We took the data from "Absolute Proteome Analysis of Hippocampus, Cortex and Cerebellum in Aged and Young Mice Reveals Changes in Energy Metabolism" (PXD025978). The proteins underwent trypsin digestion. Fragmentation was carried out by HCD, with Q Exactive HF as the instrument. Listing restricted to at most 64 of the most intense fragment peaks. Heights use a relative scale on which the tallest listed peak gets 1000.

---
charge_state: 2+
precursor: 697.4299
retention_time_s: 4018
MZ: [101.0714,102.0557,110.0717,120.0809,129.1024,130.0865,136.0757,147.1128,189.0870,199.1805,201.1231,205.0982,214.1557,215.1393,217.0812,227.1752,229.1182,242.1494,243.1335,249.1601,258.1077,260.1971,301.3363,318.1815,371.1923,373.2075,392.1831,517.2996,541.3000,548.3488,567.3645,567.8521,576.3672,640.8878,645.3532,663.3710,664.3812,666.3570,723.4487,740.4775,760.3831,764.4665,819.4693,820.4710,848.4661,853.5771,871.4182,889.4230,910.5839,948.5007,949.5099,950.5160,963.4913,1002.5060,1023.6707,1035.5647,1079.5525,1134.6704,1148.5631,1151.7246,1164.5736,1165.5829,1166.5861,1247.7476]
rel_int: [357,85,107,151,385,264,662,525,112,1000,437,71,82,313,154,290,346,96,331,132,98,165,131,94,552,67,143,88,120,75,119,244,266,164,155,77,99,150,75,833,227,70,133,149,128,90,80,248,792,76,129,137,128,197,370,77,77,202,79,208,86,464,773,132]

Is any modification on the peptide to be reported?
No modification to report.

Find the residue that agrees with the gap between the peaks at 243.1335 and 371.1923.
The distance between the peaks is 128.0588, which fits the residue mass of glutamine (Q), 128.0586.

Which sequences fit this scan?
1. LEQLGIPRQVLK - 0.99

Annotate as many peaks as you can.
101.0714 Q immonium; 102.0557 E immonium; 129.1024 y1-H2O; 130.0865 y1-NH3; 147.1128 y1; 215.1393 a2; 243.1335 b2; 260.1971 y2; 371.1923 b3; 541.3000 b5; 567.8521 y10-NH3++; 576.3672 y10++; 640.8878 y11++; 723.4487 y6-NH3; 740.4775 y6; 910.5839 y8; 1023.6707 y9; 1134.6704 b10; 1151.7246 y10; 1247.7476 b11

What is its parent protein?
Rho GTPase-activating protein 1 (Arhgap1, Q5FWK3), residues 201 to 212.

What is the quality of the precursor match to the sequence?
Computed m/z 697.4299, giving 0.0 ppm error.

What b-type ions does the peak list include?
b2, b3, b5, b10 and b11.

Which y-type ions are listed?
y1, y2, y6, y8, y9, y10 and y11.